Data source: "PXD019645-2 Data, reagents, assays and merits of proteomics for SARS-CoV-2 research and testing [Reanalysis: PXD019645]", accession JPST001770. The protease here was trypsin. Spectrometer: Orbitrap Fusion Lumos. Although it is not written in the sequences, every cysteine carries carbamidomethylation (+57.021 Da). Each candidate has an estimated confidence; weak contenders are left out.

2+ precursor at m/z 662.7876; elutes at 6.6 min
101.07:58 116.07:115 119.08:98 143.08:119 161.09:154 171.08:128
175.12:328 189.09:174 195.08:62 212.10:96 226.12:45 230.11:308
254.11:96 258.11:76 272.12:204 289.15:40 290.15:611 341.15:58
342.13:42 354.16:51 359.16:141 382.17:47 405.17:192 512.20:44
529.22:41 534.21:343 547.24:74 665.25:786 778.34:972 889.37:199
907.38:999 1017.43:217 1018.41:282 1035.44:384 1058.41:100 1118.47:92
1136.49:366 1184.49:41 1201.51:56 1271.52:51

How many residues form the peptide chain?
Its length is 11 residues.

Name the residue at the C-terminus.
R, arginine.

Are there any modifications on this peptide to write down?
Modifications to report: none.

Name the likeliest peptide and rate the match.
{"STTQELMEDDR": "confident, 99%"}

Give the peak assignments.
175.12 is y1+, 290.15 is y2+, 405.17 is y3+, 534.21 is y4+, 665.25 is y5+, 778.34 is y6+, 907.38 is y7+, 1136.49 is y9+, 189.09 is b2+, 547.24 is b5+, 889.37 is y7-H2O+, 1118.47 is y9-H2O+, 171.08 is b2-H2O+, 272.12 is b3-H2O+, 529.22 is b5-H2O+, 161.09 is a2+, 212.10 is internal TQ-H2O, 230.11 is internal TQ, 258.11 is internal QE, 341.15 is internal TQE-H2O, 359.16 is internal TQE, 101.07 is imm Q

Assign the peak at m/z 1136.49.
The m/z 1136.49 peak is y9+, meaning the last 9 residues (TQELMEDDR), charge 1+.

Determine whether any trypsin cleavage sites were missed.
No.

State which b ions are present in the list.
b2 and b5.

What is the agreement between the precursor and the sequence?
Against the calculated m/z of 662.7879, the error is -0.5 ppm.